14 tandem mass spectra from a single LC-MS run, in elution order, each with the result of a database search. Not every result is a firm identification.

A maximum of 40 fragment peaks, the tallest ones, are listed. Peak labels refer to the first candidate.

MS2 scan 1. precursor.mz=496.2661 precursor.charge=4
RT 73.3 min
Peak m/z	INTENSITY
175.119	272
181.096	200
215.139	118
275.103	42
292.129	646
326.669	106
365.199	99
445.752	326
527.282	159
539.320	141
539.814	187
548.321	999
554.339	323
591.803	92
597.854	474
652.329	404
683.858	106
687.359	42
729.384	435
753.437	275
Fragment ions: y8²⁺ = 445.75 | y9²⁺ = 527.28 | y5 = 554.34 | y10²⁺ = 591.80 | y12²⁺ = 683.86 | b7 = 687.36 | y7 = 753.44
Leading candidate: SDLKTAALEYHAQPRPGK (strong, 90%)
Calculated monoisotopic mass: 1981.0381 Da
Intensity explained: 24%
Bonds covered: 7 of 17
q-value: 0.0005

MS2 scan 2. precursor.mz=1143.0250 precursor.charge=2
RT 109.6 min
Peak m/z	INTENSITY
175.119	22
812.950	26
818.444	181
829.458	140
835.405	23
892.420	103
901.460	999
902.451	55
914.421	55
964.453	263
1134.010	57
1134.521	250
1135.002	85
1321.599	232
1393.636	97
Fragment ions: y1 = 175.12 | y8 = 835.41 | b7 = 892.42 | y17²⁺ = 914.42 | y9 = 964.45 | precursor-H2O²⁺ = 1134.01 | precursor-NH3²⁺ = 1134.52 | b12 = 1321.60 | y14 = 1393.64
Leading candidate: SIQEYRDSAGVDEGMNGLSTR (strong, 90%)
Calculated monoisotopic mass: 2284.0390 Da
Intensity explained: 43%
Bonds covered: 5 of 20
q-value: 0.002

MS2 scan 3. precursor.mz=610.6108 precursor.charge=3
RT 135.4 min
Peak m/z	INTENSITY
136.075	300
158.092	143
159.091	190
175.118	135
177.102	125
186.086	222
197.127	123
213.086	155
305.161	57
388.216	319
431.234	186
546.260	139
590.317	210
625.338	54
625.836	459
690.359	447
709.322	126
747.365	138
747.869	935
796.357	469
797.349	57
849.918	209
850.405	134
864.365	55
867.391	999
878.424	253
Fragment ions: imm Y = 136.08 | a2 = 158.09 | imm W = 159.09 | y1 = 175.12 | b2 = 186.09 | y3 = 431.23 | y4 = 546.26 | y5 = 709.32 | y6 = 796.36 | b8 = 864.37 | y7 = 867.39
Leading candidate: NAWSGYNAVASYDQQR (very strong, 99%)
Calculated monoisotopic mass: 1828.8129 Da
Intensity explained: 45%
Bonds covered: 8 of 15
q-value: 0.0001

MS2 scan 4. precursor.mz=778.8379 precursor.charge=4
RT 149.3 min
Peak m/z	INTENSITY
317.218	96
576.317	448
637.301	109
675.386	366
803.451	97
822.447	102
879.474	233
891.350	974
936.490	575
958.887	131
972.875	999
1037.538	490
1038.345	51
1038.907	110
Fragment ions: y3 = 317.22 | y5 = 576.32 | b7 = 637.30 | y6 = 675.39 | y7 = 822.45 | y8 = 879.47 | b17²⁺ = 891.35 | y9 = 936.49 | b18²⁺ = 972.88 | y10 = 1037.54
Leading candidate: NSGAHAVVEGTGDHC(+57.02)C(+57.02)EYMTGGFVC(+57.02)VLGK (strong, 90%)
Calculated monoisotopic mass: 3111.3307 Da
Intensity explained: 92%
Bonds covered: 10 of 28
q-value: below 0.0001

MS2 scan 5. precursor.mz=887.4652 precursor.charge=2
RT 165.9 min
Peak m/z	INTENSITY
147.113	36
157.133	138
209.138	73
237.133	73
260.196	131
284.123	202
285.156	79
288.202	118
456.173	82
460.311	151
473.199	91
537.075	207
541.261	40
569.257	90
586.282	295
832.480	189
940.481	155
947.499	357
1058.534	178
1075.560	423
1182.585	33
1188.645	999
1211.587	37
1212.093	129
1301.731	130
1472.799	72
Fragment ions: y1 = 147.11 | y2 = 260.20 | b3-H2O = 284.12 | internal-GNI = 285.16 | b5-NH3 = 456.17 | y4 = 460.31 | b5 = 473.20 | b6-NH3 = 569.26 | b6 = 586.28 | y8 = 832.48 | y9 = 947.50 | y10-NH3 = 1058.53 | y10 = 1075.56 | y11 = 1188.65 | y12 = 1301.73 | y14 = 1472.80
Leading candidate: DSVGNILQDGDTVTVIK (very strong, 99%)
Calculated monoisotopic mass: 1772.9156 Da
Intensity explained: 78%
Bonds covered: 9 of 16
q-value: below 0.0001

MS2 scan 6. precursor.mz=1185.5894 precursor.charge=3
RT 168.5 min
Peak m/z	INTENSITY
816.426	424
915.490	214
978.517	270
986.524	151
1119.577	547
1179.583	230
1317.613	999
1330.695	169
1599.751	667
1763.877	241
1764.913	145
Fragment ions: y7 = 816.43 | y8 = 915.49 | y18²⁺ = 978.52 | y9 = 986.52 | y21²⁺ = 1119.58 | precursor-H2O³⁺ = 1179.58 | b11 = 1317.61 | y12 = 1330.70 | b14 = 1599.75
Leading candidate: FADLDLDRNAWPANPQVETATDKAVGQVQTQR (weak, 60%)

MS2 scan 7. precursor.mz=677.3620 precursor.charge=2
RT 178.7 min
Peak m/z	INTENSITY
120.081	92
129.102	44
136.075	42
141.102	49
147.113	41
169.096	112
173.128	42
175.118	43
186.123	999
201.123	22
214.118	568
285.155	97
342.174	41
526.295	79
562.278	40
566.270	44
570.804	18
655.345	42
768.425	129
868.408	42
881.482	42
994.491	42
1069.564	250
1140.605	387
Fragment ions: y1-H2O = 129.10 | y1 = 147.11 | a2 = 186.12 | b2 = 214.12 | b3 = 285.16 | b4 = 342.17 | y4 = 526.30 | y10²⁺ = 570.80 | y5 = 655.35 | y6 = 768.43 | y9 = 1069.56 | y10 = 1140.61
Leading candidate: NVAGMIIEHLEK (very strong, 99%)
Calculated monoisotopic mass: 1352.7122 Da
Intensity explained: 82%
Bonds covered: 7 of 11
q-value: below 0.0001

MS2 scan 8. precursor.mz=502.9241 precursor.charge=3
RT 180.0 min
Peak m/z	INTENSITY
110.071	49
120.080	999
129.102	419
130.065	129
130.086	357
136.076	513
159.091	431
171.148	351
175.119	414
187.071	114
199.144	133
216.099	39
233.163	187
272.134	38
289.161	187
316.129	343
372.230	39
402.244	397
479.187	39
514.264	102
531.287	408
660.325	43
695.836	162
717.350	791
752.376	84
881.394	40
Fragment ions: imm Y = 136.08 | imm W = 159.09 | a2 = 171.15 | y1 = 175.12 | internal-GE = 187.07 | b2 = 199.14 | y2-NH3 = 272.13 | y2 = 289.16 | internal-WE = 316.13 | y3 = 402.24 | internal-WEY = 479.19 | b4 = 514.26 | y4 = 531.29 | y5 = 660.33 | y11-NH3²⁺ = 695.84 | y6 = 717.35
Leading candidate: VVWEYLGEEINR (very strong, 99%)
Calculated monoisotopic mass: 1505.7514 Da
Intensity explained: 66%
Bonds covered: 8 of 11
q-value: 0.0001

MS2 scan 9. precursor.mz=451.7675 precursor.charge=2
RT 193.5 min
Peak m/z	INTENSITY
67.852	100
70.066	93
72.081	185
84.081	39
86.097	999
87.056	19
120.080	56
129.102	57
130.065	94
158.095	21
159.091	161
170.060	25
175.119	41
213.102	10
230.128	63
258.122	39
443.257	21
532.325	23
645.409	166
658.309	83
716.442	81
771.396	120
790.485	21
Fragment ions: imm L/I = 86.10 | imm W = 159.09 | y1 = 175.12 | a2 = 230.13 | b2 = 258.12 | precursor-NH3²⁺ = 443.26 | y4 = 532.33 | y5 = 645.41 | y6 = 716.44
Leading candidate: WALMILR (very strong, 99%)
Calculated monoisotopic mass: 901.5208 Da
Intensity explained: 63%
Bonds covered: 4 of 6
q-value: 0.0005

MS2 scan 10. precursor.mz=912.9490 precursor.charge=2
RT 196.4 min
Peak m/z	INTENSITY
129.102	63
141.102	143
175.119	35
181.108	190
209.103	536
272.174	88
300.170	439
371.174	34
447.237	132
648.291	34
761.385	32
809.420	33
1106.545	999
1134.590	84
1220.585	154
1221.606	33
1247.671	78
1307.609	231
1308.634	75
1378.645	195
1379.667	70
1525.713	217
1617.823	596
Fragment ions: y1 = 175.12 | a2 = 272.17 | b2 = 300.17 | b3 = 447.24 | y6 = 648.29 | y7 = 761.39 | y10 = 1106.55 | y11 = 1220.59 | y12 = 1307.61 | y13 = 1378.65 | y14 = 1525.71
Leading candidate: LWFASNPTFIESAGER (moderate, 70%); else LWFASNPTFLESAGER (very weak, 30%)
Mass alone cannot separate the I and L versions.

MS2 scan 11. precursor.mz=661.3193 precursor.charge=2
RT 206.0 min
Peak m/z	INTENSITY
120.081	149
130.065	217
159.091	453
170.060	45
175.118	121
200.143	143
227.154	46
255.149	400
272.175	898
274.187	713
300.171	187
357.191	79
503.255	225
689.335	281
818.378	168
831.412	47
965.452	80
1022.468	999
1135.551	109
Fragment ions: imm F = 120.08 | imm W = 159.09 | y1 = 175.12 | a2 = 272.18 | y2 = 274.19 | b2 = 300.17 | b3 = 357.19 | y5 = 503.26 | y6 = 689.34 | y7 = 818.38 | y8 = 965.45 | y9 = 1022.47 | y10 = 1135.55
Leading candidate: WLGFEWGGDVR (very strong, 99%)
Calculated monoisotopic mass: 1320.6251 Da
Intensity explained: 83%
Bonds covered: 8 of 10
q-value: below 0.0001

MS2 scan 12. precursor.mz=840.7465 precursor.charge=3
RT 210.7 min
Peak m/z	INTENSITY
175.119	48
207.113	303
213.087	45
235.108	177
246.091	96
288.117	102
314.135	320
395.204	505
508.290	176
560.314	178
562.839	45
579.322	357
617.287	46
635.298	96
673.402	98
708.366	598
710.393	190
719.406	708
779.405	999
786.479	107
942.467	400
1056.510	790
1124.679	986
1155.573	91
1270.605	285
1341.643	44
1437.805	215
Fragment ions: y1 = 175.12 | a2 = 207.11 | b2 = 235.11 | internal-TEG = 288.12 | y3 = 395.20 | y4 = 508.29 | y5 = 579.32 | b6-H2O = 617.29 | b6 = 635.30 | y6 = 708.37 | y7 = 779.41 | y8 = 942.47 | y9 = 1056.51 | y10 = 1155.57 | y11 = 1270.61 | y12 = 1341.64
Leading candidate: AYTEGITQLTTADVNYAEALGYR (very strong, 99%)
Calculated monoisotopic mass: 2519.2180 Da
Intensity explained: 63%
Bonds covered: 13 of 22
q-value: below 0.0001

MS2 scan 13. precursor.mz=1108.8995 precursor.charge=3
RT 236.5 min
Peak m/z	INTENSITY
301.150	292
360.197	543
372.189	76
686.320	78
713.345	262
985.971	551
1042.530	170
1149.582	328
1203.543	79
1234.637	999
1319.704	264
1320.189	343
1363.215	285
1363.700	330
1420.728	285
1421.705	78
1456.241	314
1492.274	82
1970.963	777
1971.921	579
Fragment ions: internal-SAAA = 301.15 | y3 = 360.20 | y6 = 686.32 | y19²⁺ = 985.97 | y20²⁺ = 1042.53 | y22²⁺ = 1149.58 | y12 = 1203.54 | y24²⁺ = 1234.64 | y26²⁺ = 1319.70 | b28²⁺ = 1320.19 | y27²⁺ = 1363.22 | y28²⁺ = 1420.73 | y29²⁺ = 1456.24 | y19 = 1970.96
Leading candidate: ISAAAADSGIGLTLLPVLYSHAGFGGQAPNDGQR (strong, 90%)
Calculated monoisotopic mass: 3323.6899 Da
Intensity explained: 79%
Bonds covered: 11 of 33
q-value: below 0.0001

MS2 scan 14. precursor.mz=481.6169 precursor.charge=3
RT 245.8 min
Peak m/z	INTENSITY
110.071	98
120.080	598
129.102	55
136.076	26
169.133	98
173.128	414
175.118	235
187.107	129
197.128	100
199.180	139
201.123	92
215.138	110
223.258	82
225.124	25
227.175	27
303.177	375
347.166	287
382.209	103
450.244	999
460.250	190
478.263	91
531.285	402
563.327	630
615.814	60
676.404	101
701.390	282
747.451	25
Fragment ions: imm F = 120.08 | internal-PV-CO = 169.13 | internal-VT-CO = 173.13 | y1 = 175.12 | internal-PV = 197.13 | internal-LL-CO = 199.18 | internal-VT = 201.12 | a2 = 215.14 | b2-H2O = 225.12 | internal-LL = 227.18 | y3 = 303.18 | y4 = 450.24 | b5-H2O = 478.26 | y5 = 563.33 | y6 = 676.40 | y7 = 747.45
Leading candidate: ELGPVVTALLFAGR (strong, 90%)
Calculated monoisotopic mass: 1441.8293 Da
Intensity explained: 70%
Bonds covered: 6 of 13
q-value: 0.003

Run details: The sample was taken from Pseudomonas putida KT2440. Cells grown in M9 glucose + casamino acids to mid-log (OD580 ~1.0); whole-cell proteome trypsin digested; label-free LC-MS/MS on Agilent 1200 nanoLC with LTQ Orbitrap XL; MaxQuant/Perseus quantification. Protein digestion was performed with trypsin. Instrument of acquisition: LTQ Orbitrap XL.